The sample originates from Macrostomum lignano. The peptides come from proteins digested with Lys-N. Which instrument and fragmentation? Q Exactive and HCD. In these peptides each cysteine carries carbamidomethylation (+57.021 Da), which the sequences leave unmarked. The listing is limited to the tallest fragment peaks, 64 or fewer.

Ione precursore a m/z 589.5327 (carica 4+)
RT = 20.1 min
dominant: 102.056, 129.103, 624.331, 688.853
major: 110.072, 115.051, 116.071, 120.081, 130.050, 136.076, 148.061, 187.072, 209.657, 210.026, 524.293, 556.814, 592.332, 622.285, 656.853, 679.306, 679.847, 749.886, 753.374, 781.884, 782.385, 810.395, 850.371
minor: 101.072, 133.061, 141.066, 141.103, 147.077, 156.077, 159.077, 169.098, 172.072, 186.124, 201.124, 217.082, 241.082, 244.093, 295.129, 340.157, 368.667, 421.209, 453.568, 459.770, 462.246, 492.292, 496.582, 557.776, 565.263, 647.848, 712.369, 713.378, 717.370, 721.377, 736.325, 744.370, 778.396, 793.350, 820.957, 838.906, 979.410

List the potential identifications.
1. KYESGGGGGGEEAEEIKRRM(+15.99)QA: very strong

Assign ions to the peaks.
y_11(2+) 688.853, y_10(2+) 624.331, E immonium 102.056, y_11-CH4SO(2+) 656.853, y_10-CH4SO(2+) 592.332, Y immonium 136.076, y_11-H2O(2+) 679.847, y_13(2+) 13C 782.385, y_13-CH4SO(2+) 749.886, b_6 622.285, b_7 679.306, y_13(2+) 781.884, b_10 850.371, y_12(2+) 753.374, y_8(2+) 524.293, y_14(2+) 810.395, y_14-CH4SO(2+) 778.396, y_12-CH4SO(2+) 721.377, b_8 736.325, b_8(2+) 368.667, Q immonium 101.072, y_15(2+) 838.906, b_7(2+) 340.157, int GGE 244.093, b_3 421.209, b_11 979.410, b_9 793.350, y_12-H2O(2+) 744.370, b_5 565.263, int GGG 172.072, y_7(2+) 459.770, y_8-CH4SO(2+) 492.292

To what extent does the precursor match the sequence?
The theoretical value, m/z 589.5303, yields a relative error of +4.1 ppm.

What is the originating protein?
Paramyosin (A0A1I8JI03), residues 1400 to 1421; it is shared, with other genes numbering 3.

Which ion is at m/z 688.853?
Assignment for m/z 688.853: y_11(2+), i.e. the last 11 residues (EAEEIKRRMQA), charge 2+.

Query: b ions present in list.
b3, b5, b6, b7, b8, b9, b10 and b11.